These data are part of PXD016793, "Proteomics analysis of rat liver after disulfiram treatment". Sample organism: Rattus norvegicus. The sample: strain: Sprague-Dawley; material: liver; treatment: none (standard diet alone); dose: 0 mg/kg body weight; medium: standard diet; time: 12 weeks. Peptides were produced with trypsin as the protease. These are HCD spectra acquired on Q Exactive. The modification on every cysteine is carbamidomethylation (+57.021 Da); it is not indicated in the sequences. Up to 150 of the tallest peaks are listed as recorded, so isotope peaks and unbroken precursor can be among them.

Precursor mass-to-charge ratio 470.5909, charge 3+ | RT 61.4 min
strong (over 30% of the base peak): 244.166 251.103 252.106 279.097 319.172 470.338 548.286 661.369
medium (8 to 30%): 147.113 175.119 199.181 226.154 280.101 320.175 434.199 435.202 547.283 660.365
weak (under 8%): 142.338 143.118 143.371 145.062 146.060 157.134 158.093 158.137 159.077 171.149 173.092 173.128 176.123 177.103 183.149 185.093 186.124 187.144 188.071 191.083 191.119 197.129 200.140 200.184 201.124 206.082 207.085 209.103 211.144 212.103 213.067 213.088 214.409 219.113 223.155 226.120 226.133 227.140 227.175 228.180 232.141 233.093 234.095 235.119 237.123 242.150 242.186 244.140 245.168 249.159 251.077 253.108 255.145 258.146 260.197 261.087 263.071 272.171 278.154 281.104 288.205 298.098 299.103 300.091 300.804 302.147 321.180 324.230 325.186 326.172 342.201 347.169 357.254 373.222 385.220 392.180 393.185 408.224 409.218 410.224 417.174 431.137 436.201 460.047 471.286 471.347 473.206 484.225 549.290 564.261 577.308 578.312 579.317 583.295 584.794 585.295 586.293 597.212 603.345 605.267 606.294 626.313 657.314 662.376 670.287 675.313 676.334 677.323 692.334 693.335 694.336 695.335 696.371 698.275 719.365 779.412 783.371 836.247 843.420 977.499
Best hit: LKPDIM(+15.99)IVHGDR
Estimated confidence: fairly high, 90%
Chemical formula: C61H104N18O18S
Mass error: +0.9 ppm
Share of listed intensity explained: 6%
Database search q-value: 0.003
Precursor neutral mass: 1408.751 Da
Stretches of unproven order: L1-K2, P3-I5, G10-D11
Ion assignments: 158.09 (y_1-NH3), 175.12 (y_1), 176.12 (y_1 iso1), 242.19 (b_2), 347.17 (y_3), 484.23 (y_4), 583.30 (y_5), 584.79 (y_10++), 585.30 (y_10++ iso1), 696.37 (y_6), 779.41 (y_7-CH4SO), 843.42 (y_7)
Probable co-eluting peptide: DYLIDGSR [z=2] - 279.10 (b_2), 319.17 (y_3), 392.18 (b_3), 434.20 (y_4), 547.28 (y_5), 660.37 (y_6)